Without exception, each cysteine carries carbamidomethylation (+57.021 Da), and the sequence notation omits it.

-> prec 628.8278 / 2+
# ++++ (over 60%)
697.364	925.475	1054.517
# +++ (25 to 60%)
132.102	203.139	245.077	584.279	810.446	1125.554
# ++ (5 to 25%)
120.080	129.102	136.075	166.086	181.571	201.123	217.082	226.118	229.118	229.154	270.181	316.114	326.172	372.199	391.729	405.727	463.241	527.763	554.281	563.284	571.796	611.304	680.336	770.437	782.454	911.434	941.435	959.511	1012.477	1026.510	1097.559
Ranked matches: {"TNRPDLIDEAL": "very high"}
PTMs: none; Monoisotopic mass: 1255.6408 Da; Mass error: +0.2 ppm; Backbone bonds with an ion: 7 of 10; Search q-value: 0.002; Protein match: Vesicle-fusing ATPase (NSF, P46459); Location: 373-383; Species: Homo sapiens; Precursor neutral mass: 1255.641 Da; Stretches of unproven order: T1-R3, P4-D5
Fragment annotation: y1 at 132.102, internal-DL-CO at 201.123, y2 at 203.139, internal-DE-CO at 217.082, internal-DL at 229.118, internal-DE at 245.077, internal-DEA at 316.114, internal-PDL at 326.172, b3 at 372.199, b7^2+ at 405.727, b8^2+ at 463.241, b9^2+ at 527.763, b10-H2O^2+ at 554.281, b10^2+ at 563.284, b5 at 584.279, b6-NH3 at 680.336, b6 at 697.364, a7 at 782.454, b7 at 810.446, b8 at 925.475, b9 at 1054.517, a10 at 1097.559, b10 at 1125.554

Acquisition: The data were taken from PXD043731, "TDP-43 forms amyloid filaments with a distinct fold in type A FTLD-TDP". Biological source: Homo sapiens. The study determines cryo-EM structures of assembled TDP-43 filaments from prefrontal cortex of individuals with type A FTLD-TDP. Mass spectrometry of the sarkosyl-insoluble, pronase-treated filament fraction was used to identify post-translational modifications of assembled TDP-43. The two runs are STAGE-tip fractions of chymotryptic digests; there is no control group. Enzyme: chymotrypsin. Instrument used: Orbitrap Eclipse. Fragmentation used: HCD.